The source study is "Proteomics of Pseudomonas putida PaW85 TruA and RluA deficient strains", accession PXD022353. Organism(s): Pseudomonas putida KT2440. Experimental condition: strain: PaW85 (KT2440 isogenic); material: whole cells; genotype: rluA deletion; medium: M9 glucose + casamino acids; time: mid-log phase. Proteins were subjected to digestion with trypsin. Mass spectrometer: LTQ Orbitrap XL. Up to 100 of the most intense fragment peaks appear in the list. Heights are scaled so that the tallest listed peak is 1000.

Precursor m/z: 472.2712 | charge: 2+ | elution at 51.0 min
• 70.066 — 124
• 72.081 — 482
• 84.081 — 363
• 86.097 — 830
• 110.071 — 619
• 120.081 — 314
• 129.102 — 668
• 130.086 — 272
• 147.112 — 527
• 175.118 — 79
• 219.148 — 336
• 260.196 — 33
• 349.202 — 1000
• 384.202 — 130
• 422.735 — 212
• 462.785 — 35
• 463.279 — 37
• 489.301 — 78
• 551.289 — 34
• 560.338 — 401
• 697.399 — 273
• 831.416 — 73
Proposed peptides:
* VFHAGTALK | 99%
Mods: none
Formula: C44H70N12O11
Theoretical neutral mass: 942.5287 Da
Share of listed intensity explained: 94%
Bond coverage: 6 of 8
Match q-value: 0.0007
Protein: Phosphoribosylamine--glycine ligase (purD, Q88DK2)
Protein's organism: Pseudomonas putida
Residues whose order the peaks leave open: G5-A7
Peak annotations: {"y1 +K": 147.112, "y2 +L": 260.196, "y5 +GTA": 489.301, "y6 +A": 560.338, "y7 +H": 697.399, "y7 2+": 349.202, "y8 2+ +F": 422.735, "b3 +VFH": 384.202, "y1-H2O": 129.102, "y1-NH3": 130.086, "a2": 219.148, "imm V": 72.081, "imm K-NH3": 84.081, "imm L/I": 86.097, "imm H": 110.071, "imm F": 120.081}